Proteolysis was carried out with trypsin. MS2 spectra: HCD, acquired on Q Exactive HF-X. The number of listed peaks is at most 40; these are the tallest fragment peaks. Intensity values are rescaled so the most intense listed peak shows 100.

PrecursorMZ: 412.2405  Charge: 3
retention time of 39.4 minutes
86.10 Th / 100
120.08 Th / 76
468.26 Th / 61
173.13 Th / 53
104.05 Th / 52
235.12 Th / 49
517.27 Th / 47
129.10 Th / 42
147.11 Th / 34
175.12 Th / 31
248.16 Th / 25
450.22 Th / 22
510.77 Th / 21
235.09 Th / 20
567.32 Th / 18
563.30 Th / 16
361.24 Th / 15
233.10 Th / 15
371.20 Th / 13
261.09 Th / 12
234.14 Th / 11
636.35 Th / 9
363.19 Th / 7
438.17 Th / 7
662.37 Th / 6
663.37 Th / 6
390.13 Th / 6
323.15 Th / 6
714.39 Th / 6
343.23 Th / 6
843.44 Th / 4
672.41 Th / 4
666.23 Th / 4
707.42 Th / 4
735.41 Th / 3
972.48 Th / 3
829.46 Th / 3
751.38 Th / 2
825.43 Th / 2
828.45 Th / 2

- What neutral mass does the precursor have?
  By the relation M = (m/z − 1.00728) × 3, M is 1233.700 Da.

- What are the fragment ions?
  147.11	y1 +K
363.19	y3 +SE
450.22	y4 +S
563.30	y5 +L
662.37	y6 +V
343.23	b3 +KLT
672.41	b6 +MVV
129.10	y1-H2O
86.10	imm L/I
104.05	imm M

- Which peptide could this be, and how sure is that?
  KLTMVVLSSEK, 99%
Further peaks fit a co-eluting peptide: MMEEFVPHSK, charge 3, m/z 412.19; its peaks: y2 234.14, y3 371.20, y4 468.26, y6 714.39, y7 843.44, y8 972.48